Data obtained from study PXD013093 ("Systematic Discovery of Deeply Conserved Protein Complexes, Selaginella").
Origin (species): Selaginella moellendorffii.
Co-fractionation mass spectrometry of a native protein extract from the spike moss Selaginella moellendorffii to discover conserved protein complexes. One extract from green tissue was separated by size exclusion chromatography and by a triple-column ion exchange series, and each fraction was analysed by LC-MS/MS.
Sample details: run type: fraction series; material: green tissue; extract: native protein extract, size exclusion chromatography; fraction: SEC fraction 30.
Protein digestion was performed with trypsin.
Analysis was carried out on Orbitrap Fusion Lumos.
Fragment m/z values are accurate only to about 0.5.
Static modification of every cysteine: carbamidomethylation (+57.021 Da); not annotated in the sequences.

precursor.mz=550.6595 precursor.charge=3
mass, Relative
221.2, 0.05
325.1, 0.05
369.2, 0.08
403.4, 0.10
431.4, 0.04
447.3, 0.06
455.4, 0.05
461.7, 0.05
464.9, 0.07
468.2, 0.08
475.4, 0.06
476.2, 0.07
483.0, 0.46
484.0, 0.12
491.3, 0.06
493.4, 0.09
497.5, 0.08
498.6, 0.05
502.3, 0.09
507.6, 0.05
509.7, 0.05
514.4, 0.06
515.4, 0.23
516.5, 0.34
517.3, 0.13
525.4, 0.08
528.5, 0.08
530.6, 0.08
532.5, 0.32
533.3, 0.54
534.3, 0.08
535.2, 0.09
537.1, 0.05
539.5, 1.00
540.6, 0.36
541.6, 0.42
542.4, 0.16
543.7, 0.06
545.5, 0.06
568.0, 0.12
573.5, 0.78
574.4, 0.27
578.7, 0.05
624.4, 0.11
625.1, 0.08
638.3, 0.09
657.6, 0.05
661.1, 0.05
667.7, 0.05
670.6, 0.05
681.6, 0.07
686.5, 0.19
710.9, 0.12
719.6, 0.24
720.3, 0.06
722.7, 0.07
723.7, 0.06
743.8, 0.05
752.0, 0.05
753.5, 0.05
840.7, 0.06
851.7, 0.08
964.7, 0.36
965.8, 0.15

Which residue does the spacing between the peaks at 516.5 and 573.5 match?
Spacing 57.0 -> glycine (G), residue mass 57.0.

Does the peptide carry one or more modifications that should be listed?
No modification to report.

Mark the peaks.
403.4 -> y3 +NNR, 516.5 -> y4 +I, 573.5 -> y5 +G, 686.5 -> y6 +I, 464.9 -> y8++ +EL, 719.6 -> y13++, 455.4 -> b4, 722.7 -> b7 +PGI, 851.7 -> b8 +E, 964.7 -> b9 +L, 483.0 -> b9++, 539.5 -> b10++ +I, 568.0 -> b11++ +G, 624.4 -> b12++ +I, 681.6 -> b13++ +N, 517.3 -> y4 13C, 574.4 -> y5 13C, 965.8 -> b9 13C

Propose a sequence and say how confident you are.
VLELPGIELIGINNR (0.99)

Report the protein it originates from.
indole-3-glycerol-phosphate synthase (SELMODRAFT_415962, D8RXN1), residues 201 to 215; number of other genes with the same peptide: 1.